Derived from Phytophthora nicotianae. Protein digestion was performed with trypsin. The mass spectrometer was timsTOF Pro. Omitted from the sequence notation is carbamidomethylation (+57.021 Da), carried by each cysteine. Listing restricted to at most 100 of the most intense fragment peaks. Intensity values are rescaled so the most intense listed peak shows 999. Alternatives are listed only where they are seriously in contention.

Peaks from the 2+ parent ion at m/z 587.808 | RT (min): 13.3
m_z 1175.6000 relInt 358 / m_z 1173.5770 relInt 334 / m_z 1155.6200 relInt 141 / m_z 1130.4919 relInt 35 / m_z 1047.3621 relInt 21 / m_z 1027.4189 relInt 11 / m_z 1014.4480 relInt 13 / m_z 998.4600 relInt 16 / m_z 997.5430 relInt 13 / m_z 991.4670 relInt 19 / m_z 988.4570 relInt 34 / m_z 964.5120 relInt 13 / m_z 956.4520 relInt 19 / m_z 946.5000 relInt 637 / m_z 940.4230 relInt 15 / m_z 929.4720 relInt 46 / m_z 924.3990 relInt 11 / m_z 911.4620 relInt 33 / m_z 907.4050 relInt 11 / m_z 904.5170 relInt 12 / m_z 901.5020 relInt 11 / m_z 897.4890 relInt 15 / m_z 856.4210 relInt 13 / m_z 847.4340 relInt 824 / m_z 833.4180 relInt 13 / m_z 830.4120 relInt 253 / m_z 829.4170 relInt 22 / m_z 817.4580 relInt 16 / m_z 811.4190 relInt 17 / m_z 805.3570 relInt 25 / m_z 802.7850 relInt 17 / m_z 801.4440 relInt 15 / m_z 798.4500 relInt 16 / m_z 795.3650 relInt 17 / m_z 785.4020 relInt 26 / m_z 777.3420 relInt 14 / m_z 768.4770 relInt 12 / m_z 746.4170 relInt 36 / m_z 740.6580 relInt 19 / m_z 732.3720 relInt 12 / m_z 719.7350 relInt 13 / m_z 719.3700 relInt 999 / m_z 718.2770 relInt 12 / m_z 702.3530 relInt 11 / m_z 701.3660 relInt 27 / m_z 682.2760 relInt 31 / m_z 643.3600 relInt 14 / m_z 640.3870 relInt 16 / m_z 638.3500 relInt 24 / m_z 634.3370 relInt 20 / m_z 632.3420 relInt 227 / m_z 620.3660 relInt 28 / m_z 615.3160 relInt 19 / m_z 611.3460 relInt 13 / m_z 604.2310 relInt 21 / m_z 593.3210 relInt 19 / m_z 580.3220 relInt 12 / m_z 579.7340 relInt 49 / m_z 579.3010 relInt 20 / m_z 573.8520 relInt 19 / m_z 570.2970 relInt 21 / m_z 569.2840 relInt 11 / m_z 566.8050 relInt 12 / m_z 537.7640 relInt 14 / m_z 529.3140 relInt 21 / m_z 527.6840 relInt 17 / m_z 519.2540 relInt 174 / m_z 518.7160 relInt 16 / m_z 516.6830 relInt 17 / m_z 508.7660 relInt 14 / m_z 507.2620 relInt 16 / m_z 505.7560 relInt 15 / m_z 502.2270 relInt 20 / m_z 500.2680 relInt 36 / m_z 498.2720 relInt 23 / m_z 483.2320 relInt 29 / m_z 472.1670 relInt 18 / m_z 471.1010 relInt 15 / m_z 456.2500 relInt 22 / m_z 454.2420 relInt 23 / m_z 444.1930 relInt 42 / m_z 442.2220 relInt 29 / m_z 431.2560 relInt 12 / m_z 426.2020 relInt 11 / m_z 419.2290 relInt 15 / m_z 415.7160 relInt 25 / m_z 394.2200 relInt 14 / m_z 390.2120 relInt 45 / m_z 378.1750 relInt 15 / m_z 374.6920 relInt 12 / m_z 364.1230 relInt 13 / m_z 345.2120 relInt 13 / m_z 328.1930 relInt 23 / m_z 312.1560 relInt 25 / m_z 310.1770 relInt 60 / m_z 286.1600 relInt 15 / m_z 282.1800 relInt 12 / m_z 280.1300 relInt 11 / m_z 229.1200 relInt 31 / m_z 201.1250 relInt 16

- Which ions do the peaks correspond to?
  y6 719.3700 | y7 847.4340 | y8 946.5000 | y7-NH3 830.4120 | y5 632.3420 | y4 519.2540 | b3-H2O 310.1770 | y8-NH3 929.4720 | y3 390.2120 | b2 229.1200 | y6-H2O 701.3660 | b7 785.4020 | b6-H2O 638.3500 | b3 328.1930 | y7-H2O 829.4170 | b4 456.2500 | precursor-NH3 2+ 579.3010 | y4-NH3 502.2270 | y5-NH3 615.3160 | a2 201.1250 | y6-NH3 702.3530

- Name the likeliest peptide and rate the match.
  EVVQSLEQSR (confidence 0.99)

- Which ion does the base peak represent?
  m/z 719.3700 corresponds to y6, i.e. the last 6 residues (SLEQSR), charge 1+.

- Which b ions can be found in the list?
  b2, b3, b4 and b7.